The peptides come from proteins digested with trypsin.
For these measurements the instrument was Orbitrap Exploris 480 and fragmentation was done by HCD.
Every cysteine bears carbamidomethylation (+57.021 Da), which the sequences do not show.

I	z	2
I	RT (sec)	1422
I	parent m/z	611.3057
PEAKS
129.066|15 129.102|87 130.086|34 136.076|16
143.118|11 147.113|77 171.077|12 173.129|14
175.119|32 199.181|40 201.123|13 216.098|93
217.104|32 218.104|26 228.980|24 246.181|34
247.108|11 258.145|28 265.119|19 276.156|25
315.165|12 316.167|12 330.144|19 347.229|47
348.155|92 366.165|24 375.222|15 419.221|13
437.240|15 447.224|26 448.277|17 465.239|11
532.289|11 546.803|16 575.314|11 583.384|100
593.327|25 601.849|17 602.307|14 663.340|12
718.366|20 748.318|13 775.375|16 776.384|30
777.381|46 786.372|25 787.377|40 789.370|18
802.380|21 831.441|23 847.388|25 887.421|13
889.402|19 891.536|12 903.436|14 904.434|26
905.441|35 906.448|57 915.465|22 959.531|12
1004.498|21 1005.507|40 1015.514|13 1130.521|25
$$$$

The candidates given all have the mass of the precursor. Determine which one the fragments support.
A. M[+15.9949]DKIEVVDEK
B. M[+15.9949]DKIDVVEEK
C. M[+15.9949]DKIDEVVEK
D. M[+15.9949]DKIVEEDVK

Option C, M[+15.9949]DKIDEVVEK. Series b and y, matched ions: 5 for A, 5 for B, 8 for C and 5 for D.

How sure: almost certain
Fragment matches:
y(1)-18	129.102
y(1)-17	130.086
y(1)	147.113
y(2)-18	258.145
y(2)	276.156
y(3)	375.222
precursor-18^2	602.307
y(6)	718.366
b(6)	748.318
y(7)	831.441
b(7)	847.388
y(8)	959.531